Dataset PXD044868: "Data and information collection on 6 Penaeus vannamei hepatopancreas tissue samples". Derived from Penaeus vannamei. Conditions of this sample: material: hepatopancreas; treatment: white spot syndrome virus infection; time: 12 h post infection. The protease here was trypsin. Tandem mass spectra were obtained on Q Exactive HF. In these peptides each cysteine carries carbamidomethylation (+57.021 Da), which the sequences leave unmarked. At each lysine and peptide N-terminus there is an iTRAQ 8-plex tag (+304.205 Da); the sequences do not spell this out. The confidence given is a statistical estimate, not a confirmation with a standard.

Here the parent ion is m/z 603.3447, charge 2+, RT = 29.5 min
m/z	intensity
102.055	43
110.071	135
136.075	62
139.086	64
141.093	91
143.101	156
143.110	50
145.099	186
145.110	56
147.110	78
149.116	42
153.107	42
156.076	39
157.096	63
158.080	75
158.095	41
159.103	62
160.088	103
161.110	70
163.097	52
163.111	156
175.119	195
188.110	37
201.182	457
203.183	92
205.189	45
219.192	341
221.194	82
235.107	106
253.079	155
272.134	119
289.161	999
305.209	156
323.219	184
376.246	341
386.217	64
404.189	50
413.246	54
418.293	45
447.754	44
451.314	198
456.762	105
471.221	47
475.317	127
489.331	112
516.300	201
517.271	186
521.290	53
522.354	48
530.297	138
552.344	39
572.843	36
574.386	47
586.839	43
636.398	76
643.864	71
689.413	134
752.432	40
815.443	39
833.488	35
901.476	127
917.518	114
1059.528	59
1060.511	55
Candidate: AVVDLN(+0.98)NR
P(correct): 99%
Modifications: deamidation on N6 | Calculated monoisotopic mass: 1204.6719 Da | Organism: Penaeus vannamei | Measured neutral mass: 1204.675 Da | Order not shown by the fragments: none
Matched peaks: 175.119 (y1), 289.161 (y2), 404.189 (y3), 517.271 (y4), 376.246 (b1), 475.317 (b2), 574.386 (b3), 689.413 (b4), 917.518 (b6), 158.095 (y1-NH3), 272.134 (y2-NH3)